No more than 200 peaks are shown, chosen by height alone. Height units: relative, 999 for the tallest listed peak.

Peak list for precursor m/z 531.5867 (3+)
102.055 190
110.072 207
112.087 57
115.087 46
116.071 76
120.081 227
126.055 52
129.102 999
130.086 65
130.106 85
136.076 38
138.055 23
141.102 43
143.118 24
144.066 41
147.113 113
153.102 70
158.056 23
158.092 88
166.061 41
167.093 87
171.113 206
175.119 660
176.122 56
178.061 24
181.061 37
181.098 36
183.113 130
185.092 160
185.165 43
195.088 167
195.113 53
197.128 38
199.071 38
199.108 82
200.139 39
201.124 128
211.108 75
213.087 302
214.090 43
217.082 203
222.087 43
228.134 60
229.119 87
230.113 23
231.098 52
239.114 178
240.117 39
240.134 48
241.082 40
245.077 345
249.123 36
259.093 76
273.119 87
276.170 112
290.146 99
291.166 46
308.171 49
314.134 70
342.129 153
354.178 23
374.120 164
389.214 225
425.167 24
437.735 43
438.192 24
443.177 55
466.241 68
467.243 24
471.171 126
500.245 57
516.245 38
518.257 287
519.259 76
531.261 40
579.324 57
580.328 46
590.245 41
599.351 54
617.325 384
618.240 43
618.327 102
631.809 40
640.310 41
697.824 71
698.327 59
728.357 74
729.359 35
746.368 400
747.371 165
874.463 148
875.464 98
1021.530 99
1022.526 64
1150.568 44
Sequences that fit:
#1 TPDEEFKEVEVDR | 0.99
Molecular formula: C68H105N17O27
Mass error: +1.1 ppm
Precursor neutral mass: 1591.738 Da
Order not fixed by the main ion series: T1-P2
Ions assigned: 175.12 [y_1], 290.15 [y_2], 389.21 [y_3], 195.11 [y_3^2], 518.26 [y_4], 617.33 [y_5], 746.37 [y_6], 874.46 [y_7], 437.74 [y_7^2], 1021.53 [y_8], 1150.57 [y_9], 640.31 [y_10^2], 697.82 [y_11^2], 199.11 [b_2], 314.13 [b_3], 443.18 [b_4], 158.09 [y_1-17], 273.12 [y_2-17], 500.25 [y_4-18], 728.36 [y_6-18], 181.10 [b_2-18], 425.17 [b_4-18], 171.11 [a_2], 342.13 [int(PDE)], 374.12 [int(DEE)], 471.17 [int(PDEE)], 618.24 [int(PDEEF)], 102.06 [immonium E], 112.09 [immonium R-17], 120.08 [immonium F], 176.12 [y_1 iso1], 519.26 [y_4 iso1], 618.33 [y_5 iso1], 698.33 [y_11^2 iso1], 729.36 [y_6-18 iso1], 747.37 [y_6 iso1], 875.46 [y_7 iso1], 1022.53 [y_8 iso1]

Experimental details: Sample source (organism): Mus musculus. Sample conditions: material: plantaris tendon; genotype: wild type; treatment: mechanical overload; time: 14 days overload; extract: 4 M guanidine-HCl soluble fraction. Peptides were generated by digestion with trypsin. What were the spectra measured on? Q Exactive.